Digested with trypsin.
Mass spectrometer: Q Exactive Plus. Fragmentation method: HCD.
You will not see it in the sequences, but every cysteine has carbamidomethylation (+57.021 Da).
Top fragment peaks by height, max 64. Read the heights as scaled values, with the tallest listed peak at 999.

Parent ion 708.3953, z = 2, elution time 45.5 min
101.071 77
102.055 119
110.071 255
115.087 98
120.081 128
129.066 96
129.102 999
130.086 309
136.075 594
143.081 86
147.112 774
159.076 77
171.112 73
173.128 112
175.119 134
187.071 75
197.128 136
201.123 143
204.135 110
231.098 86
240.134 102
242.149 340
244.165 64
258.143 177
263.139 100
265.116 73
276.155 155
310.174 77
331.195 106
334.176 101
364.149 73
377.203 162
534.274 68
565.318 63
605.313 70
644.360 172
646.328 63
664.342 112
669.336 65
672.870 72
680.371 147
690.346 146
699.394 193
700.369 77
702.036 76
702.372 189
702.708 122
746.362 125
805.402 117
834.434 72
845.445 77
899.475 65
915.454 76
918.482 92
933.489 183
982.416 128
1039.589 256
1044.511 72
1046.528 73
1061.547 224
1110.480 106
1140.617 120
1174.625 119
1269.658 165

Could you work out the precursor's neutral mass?
First m/z − 1.00728, then × 2: 1414.776 Da.

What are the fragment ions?
147.112,y1 +K
276.155,y2 +E
377.203,y3 +T
834.434,y7
933.489,y8 +V
1061.547,y9 +Q
1174.625,y10 +I
644.360,y11 2+ +L
672.870,y12 2+ +G
129.066,b2 +AG
242.149,b3 +L
1039.589,b10
1140.617,b11 +T
1269.658,b12 +E
129.102,y1-H2O
130.086,y1-NH3
258.143,y2-H2O
1044.511,y9-NH3
101.071,a2
699.394,prec-H2O 2+
102.055,E immonium

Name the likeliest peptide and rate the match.
AGLIQVRTAETEK
Confidence in the match: 0.99

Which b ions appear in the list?
b2, b3, b10, b11 and b12.

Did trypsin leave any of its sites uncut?
The number of missed sites is 1: after R7.